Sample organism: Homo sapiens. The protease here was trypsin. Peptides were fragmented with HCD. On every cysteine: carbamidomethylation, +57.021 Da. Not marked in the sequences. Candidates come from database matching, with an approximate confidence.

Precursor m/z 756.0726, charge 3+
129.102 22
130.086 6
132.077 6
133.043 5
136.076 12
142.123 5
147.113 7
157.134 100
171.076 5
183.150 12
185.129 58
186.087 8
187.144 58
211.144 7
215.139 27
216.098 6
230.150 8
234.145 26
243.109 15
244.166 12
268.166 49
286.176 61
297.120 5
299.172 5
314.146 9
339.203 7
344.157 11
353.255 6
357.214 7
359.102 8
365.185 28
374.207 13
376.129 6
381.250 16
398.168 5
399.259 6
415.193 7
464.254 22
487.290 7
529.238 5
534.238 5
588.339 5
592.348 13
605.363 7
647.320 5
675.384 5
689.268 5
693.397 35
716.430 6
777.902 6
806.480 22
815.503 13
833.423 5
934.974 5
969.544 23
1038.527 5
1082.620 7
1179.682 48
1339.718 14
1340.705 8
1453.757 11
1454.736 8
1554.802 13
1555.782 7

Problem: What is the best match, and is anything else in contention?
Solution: AITIANQTNCPLYITKVMSK, probability 99%

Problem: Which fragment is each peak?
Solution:
- y1, 147.113
- y2, 234.145
- y3, 365.185
- y4, 464.254
- y5, 592.348
- y6, 693.397
- y7, 806.480
- y8, 969.544
- y9, 1082.620
- y10, 1179.682
- y11, 1339.718
- y12, 1453.757
- y13, 1554.802
- y13^2, 777.902
- b2, 185.129
- b3, 286.176
- b4, 399.259
- y1-H2O, 129.102
- y1-NH3, 130.086
- y6-H2O, 675.384
- y14-NH3^2, 833.423
- b3-H2O, 268.166
- b4-H2O, 381.250
- b14-H2O, 1555.782
- a2, 157.134
- internal PL-CO, 183.150
- internal AN, 186.087
- internal IT-CO, 187.144
- internal PL, 211.144
- internal IT, 215.139
- internal TN, 216.098
- internal TK, 230.150
- internal NQ, 243.109
- internal IAN, 299.172
- internal ANQ, 314.146
- internal NQT, 344.157
- internal PLY, 374.207
- internal TNC, 376.129
- internal ANQT, 415.193
- internal PLYI, 487.290
- internal CPLY, 534.238
- internal PLYIT, 588.339
- internal PLYITK, 716.430
- imm C(cam), 133.043
- imm Y, 136.076

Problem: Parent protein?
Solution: Dihydropyrimidinase-related protein 2 (DPYSL2, Q16555), residues 239 to 258.

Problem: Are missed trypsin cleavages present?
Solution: 1 altogether: after K16.